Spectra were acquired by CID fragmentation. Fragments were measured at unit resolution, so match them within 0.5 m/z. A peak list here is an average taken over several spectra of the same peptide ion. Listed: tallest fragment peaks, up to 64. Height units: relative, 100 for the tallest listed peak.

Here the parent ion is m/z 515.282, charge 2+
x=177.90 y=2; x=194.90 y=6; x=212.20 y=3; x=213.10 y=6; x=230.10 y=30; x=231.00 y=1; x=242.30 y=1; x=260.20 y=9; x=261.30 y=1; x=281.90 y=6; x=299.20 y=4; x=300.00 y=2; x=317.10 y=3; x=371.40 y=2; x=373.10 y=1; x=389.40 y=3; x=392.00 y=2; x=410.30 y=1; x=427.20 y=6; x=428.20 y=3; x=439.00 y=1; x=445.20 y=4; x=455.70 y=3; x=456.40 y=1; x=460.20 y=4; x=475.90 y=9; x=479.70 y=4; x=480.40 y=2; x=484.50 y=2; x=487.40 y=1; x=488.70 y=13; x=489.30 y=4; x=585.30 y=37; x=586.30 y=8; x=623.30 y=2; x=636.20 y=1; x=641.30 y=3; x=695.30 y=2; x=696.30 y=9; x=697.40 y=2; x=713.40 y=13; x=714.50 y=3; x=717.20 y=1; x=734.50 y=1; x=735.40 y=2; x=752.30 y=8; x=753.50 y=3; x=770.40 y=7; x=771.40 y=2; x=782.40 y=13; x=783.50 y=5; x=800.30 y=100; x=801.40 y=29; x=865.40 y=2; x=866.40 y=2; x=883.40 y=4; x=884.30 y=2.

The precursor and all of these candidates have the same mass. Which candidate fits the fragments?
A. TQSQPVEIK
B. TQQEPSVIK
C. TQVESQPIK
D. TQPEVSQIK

The answer is TQSQPVEIK, option A.

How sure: 99%
Peak identities:
260.20 y2
585.30 y5
713.40 y6
800.30 y7
230.10 b2
317.10 b3
445.20 b4
641.30 b6
770.40 b7
883.40 b8
695.30 y6-H2O
696.30 y6-NH3
782.40 y7-H2O
212.20 b2-H2O
213.10 b2-NH3
299.20 b3-H2O
427.20 b4-H2O
752.30 b7-H2O
865.40 b8-H2O
586.30 y5 iso1
697.40 y6-NH3 iso1
714.50 y6 iso1
771.40 b7 iso1
801.40 y7 iso1
884.30 b8 iso1